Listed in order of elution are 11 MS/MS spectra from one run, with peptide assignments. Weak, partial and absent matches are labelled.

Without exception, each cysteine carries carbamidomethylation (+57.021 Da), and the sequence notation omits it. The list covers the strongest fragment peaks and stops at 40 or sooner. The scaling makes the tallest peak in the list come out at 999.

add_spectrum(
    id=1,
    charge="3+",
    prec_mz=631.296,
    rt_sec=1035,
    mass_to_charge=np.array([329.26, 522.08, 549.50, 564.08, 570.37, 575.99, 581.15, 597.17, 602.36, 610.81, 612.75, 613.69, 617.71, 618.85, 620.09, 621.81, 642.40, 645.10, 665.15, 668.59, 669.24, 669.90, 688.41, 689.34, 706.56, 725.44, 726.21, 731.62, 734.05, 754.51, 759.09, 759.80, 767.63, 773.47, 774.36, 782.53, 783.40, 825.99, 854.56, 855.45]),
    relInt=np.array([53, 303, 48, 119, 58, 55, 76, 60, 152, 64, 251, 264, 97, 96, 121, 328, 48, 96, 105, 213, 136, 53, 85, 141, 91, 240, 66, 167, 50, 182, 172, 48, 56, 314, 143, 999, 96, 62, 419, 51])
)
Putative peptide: LAGSPEGETQPHPNAACR
Chance of being right: 90%
Also possible: none
Molecular formula: C77H122N26O28S
Source protein: CMP/dCMP-type deaminase domain-containing protein (CHLRE_17g728950v5, A0A2K3CQT4)
Position in protein: 56-73
Annotation: 329.26 -> b4; 522.08 -> y14^3+; 642.40 -> b13-H2O^2+; 669.24 -> y12^2+; 688.41 -> y6; 734.05 -> y13^2+; 773.47 -> y14-H2O^2+; 782.53 -> y14^2+; 825.99 -> y15^2+; 854.56 -> y16^2+

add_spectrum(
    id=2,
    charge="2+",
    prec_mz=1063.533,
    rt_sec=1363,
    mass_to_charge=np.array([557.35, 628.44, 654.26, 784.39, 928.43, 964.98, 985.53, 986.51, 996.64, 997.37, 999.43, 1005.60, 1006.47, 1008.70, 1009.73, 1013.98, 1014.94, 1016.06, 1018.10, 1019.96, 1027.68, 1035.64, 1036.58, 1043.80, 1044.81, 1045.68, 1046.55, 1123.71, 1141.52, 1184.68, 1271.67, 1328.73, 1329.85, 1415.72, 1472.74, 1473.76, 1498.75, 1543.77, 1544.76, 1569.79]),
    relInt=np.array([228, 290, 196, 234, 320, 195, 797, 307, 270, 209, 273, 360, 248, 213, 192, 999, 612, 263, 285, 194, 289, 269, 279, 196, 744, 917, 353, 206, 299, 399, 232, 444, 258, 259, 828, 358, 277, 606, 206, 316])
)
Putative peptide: AAAAAGAVAGSGSGAAGGSGVAGGAGPAK
Chance of being right: 90%
Also possible: none
Molecular formula: C86H144N30O33
Source protein: Uncharacterized protein (CHLRE_09g400664v5, A0A2K3DEY4)
Position in protein: 951-979
Annotation: 557.35 -> y7; 628.44 -> y8; 654.26 -> b9; 784.39 -> y10; 928.43 -> y12; 985.53 -> y13; 986.51 -> y13 iso1; 999.43 -> b14; 1141.52 -> b16; 1184.68 -> y16; 1271.67 -> y17; 1328.73 -> y18; 1329.85 -> y18 iso1; 1415.72 -> y19; 1472.74 -> y20; 1473.76 -> y20 iso1; 1498.75 -> b21; 1543.77 -> y21; 1544.76 -> y21 iso1; 1569.79 -> b22

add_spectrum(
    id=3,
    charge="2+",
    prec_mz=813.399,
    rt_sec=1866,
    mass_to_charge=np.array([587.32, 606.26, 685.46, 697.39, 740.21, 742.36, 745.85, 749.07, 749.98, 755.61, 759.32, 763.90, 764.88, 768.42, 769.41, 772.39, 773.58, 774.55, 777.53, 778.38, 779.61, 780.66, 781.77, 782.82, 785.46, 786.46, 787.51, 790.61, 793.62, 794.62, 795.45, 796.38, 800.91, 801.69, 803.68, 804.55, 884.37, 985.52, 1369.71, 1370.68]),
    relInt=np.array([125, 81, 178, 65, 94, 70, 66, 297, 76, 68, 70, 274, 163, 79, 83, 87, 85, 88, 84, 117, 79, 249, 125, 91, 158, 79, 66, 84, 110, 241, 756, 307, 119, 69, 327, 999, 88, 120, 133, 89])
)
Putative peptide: QQPTWTAPQDTPAGK
Chance of being right: 35%
Also possible: none
Annotation: 685.46 -> y13^2+; 742.36 -> b6; 785.46 -> a7; 795.45 -> b7-H2O; 796.38 -> b7-H2O iso1; 804.55 -> precursor-H2O^2+; 884.37 -> y9; 985.52 -> y10; 1369.71 -> y13; 1370.68 -> y13 iso1

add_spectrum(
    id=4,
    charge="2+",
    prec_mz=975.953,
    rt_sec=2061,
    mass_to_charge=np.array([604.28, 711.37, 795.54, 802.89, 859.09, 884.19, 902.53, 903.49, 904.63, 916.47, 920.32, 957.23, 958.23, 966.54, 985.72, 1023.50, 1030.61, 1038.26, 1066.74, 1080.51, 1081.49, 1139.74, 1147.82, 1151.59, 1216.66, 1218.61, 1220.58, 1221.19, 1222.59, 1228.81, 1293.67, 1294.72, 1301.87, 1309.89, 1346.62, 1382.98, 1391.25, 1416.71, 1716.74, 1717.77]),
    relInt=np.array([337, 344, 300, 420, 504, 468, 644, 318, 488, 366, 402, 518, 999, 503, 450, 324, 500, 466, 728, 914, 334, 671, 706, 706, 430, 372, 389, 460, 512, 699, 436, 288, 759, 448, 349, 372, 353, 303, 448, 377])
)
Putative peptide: EPAMASAAAAGGSGSAAGFGGAGK
Chance of being right: 90%
Also possible: none
Molecular formula: C80H127N25O30S
Source protein: Uncharacterized protein (CHLRE_06g278255v5, A0A2K3DPC8)
Position in protein: 1002-1025
Annotation: 711.37 -> b8-H2O; 966.54 -> y12; 1023.50 -> y13; 1080.51 -> y14; 1081.49 -> y14 iso1; 1151.59 -> y15; 1216.66 -> b15; 1222.59 -> y16; 1293.67 -> y17; 1294.72 -> y17 iso1

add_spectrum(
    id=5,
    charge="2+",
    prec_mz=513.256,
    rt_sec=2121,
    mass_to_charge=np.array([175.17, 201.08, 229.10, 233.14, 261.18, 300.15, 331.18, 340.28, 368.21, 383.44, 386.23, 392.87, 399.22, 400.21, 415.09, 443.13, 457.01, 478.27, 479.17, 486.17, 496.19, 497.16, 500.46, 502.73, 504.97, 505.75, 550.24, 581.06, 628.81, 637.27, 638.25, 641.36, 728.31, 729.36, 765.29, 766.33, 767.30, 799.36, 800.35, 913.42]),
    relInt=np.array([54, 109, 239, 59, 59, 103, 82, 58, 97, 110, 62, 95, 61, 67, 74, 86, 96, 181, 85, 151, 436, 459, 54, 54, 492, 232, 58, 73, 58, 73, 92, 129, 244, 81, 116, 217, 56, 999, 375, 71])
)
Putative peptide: no reliable match

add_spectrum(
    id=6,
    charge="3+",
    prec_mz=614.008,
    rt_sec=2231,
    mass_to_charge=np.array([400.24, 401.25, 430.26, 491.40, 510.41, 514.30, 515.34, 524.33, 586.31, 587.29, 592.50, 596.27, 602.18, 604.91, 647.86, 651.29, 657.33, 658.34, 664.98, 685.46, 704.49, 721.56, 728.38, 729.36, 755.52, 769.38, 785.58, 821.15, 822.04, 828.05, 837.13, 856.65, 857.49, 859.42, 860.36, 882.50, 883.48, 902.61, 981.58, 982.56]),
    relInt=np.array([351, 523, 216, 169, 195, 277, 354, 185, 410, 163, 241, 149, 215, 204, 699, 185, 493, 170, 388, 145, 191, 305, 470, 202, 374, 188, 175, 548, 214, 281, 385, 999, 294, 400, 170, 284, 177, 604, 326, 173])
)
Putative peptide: KAAQLGAEIVMAAADKPR
Chance of being right: 99%
Also possible: none
Molecular formula: C79H138N24O24S
Source protein: Inositol-1-monophosphatase (CHLRE_02g085900v5, A8I8K4)
Position in protein: 46-63
Annotation: 400.24 -> y3; 401.25 -> y11^3+; 430.26 -> y8^2+; 491.40 -> b10^2+; 515.34 -> y4; 586.31 -> y5; 587.29 -> y5 iso1; 592.50 -> b12^2+; 657.33 -> y6; 658.34 -> y6 iso1; 664.98 -> y13^2+; 721.56 -> y14^2+; 728.38 -> y7; 729.36 -> y7 iso1; 769.38 -> b8; 785.58 -> y15^2+; 821.15 -> y16^2+; 856.65 -> y17^2+; 859.42 -> y8; 860.36 -> y8 iso1; 882.50 -> b9; 883.48 -> b9 iso1; 981.58 -> b10; 982.56 -> b10 iso1

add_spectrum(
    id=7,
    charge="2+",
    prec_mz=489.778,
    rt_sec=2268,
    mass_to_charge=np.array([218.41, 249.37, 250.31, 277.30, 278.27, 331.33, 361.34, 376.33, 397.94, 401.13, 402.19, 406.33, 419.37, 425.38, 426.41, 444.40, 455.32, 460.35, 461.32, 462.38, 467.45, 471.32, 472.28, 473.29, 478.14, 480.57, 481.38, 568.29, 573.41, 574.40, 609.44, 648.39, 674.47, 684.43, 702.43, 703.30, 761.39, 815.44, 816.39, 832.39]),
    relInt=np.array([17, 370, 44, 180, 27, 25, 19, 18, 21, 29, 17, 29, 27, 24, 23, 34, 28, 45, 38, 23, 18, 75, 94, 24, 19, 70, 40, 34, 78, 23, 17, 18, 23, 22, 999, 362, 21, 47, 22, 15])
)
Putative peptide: YIEELIAK
Chance of being right: 99%
Also possible: none
Molecular formula: C46H75N9O14
Source protein: palmitoyl-protein hydrolase (CHLRE_03g164350v5, A0A2K3DWL6)
Position in protein: 96-103
Annotation: 249.37 -> a2; 277.30 -> b2; 331.33 -> y3; 406.33 -> b3; 444.40 -> y4; 573.41 -> y5; 574.40 -> y5 iso1; 648.39 -> b5; 684.43 -> y6-H2O; 702.43 -> y6; 703.30 -> y6 iso1; 761.39 -> b6

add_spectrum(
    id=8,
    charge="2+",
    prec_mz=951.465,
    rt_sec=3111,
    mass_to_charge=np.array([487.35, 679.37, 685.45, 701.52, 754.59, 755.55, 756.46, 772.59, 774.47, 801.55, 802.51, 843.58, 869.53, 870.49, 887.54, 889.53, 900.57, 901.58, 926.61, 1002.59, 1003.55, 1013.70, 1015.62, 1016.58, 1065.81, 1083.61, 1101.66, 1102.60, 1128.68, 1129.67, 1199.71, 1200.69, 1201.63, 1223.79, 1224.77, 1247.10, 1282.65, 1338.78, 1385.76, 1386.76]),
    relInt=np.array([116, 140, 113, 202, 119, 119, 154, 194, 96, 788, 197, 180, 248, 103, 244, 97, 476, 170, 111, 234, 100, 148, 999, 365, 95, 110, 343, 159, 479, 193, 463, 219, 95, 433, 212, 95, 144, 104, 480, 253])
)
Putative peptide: GSDGSIWALGDAATIDQPK
Chance of being right: 90%
Also possible: none
Molecular formula: C82H128N22O30
Source protein: NADH:ubiquinone reductase (non-electrogenic) (CHLRE_19g750547v5, A0A2K3CNE3)
Position in protein: 382-400
Annotation: 487.35 -> y4; 685.45 -> b7-H2O; 701.52 -> y6; 754.59 -> y7-H2O; 755.55 -> y7-NH3; 756.46 -> b8-H2O; 772.59 -> y7; 774.47 -> b8; 843.58 -> y8; 869.53 -> b9-H2O; 870.49 -> b9-H2O iso1; 887.54 -> b9; 926.61 -> b10-H2O; 1015.62 -> y10; 1016.58 -> y10 iso1; 1128.68 -> y11; 1129.67 -> y11 iso1; 1199.71 -> y12; 1200.69 -> y12 iso1; 1385.76 -> y13; 1386.76 -> y13 iso1

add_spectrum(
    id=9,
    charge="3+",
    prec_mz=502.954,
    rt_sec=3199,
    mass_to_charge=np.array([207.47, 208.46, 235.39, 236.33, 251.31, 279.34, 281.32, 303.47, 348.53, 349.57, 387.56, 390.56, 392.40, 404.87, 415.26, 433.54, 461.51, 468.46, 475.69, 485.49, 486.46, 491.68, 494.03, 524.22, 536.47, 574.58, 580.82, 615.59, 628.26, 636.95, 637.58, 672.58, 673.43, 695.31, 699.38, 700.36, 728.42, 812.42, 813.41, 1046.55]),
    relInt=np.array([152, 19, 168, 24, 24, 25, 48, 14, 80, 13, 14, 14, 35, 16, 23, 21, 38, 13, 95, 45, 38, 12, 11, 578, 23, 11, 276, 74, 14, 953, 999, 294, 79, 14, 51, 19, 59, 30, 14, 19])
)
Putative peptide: YALLPHIYTLFR
Chance of being right: 99%
Also possible: none
Molecular formula: C75H111N17O16
Source protein: Glucosidase II subunit alpha (CHLRE_03g190500v5, A0A2K3DYA8)
Position in protein: 651-662
Annotation: 207.47 -> a2; 235.39 -> b2; 433.54 -> a4; 461.51 -> b4; 475.69 -> y7^2+; 524.22 -> y8^2+; 536.47 -> y4; 580.82 -> y9^2+; 636.95 -> y10^2+; 672.58 -> y11^2+; 699.38 -> y5; 700.36 -> y5 iso1

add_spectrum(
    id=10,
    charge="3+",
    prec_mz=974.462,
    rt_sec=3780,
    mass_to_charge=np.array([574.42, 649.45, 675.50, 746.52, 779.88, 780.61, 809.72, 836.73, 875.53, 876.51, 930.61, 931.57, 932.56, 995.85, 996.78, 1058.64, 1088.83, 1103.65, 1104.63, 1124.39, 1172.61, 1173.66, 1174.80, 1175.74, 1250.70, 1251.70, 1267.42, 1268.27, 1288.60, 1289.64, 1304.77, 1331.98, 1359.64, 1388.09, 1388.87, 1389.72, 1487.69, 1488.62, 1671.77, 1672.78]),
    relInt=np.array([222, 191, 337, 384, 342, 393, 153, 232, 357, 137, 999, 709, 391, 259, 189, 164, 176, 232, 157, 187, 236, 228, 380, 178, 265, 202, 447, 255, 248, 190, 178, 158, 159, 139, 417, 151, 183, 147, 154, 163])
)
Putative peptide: GQEPDEFEEQVAQALFDLEATNAELK
Chance of being right: 90%
Also possible: none
Molecular formula: C127H193N31O48
Source protein: 40S ribosomal protein S7 (CHLRE_12g498900v5, A8JGI9)
Position in protein: 14-39
Annotation: 574.42 -> y5; 675.50 -> y6; 746.52 -> y7; 779.88 -> b14^2+; 836.73 -> b15^2+; 875.53 -> y8; 876.51 -> y8 iso1; 995.85 -> y18^2+; 1088.83 -> b19^2+; 1103.65 -> y10; 1104.63 -> y10 iso1; 1124.39 -> b20^2+; 1172.61 -> b10-NH3; 1174.80 -> b21^2+; 1250.70 -> y11; 1251.70 -> y11 iso1; 1267.42 -> b23^2+; 1288.60 -> b11; 1289.64 -> b11 iso1; 1331.98 -> b24^2+; 1359.64 -> b12; 1388.09 -> b25^2+; 1487.69 -> b13; 1488.62 -> b13 iso1; 1671.77 -> b15; 1672.78 -> b15 iso1

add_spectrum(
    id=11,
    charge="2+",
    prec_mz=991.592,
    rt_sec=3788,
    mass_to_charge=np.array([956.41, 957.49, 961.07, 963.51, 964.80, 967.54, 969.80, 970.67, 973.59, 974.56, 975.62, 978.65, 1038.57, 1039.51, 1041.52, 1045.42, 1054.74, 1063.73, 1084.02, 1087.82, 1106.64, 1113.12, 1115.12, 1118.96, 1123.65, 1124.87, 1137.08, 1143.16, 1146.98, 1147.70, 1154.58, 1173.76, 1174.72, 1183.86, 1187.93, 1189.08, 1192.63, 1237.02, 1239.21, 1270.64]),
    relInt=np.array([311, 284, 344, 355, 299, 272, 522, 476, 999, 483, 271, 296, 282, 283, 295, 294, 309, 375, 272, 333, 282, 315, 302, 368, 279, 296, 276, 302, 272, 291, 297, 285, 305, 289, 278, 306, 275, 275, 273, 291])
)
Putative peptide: unassigned

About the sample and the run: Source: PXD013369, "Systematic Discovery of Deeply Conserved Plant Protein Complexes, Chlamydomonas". The specimen is from Chlamydomonas reinhardtii. Recorded for this sample: run type: fraction series; material: whole cells; fraction: 50. Digested with trypsin. Fragment ions were generated by CID. Expect fragment mass errors of up to 0.5 m/z.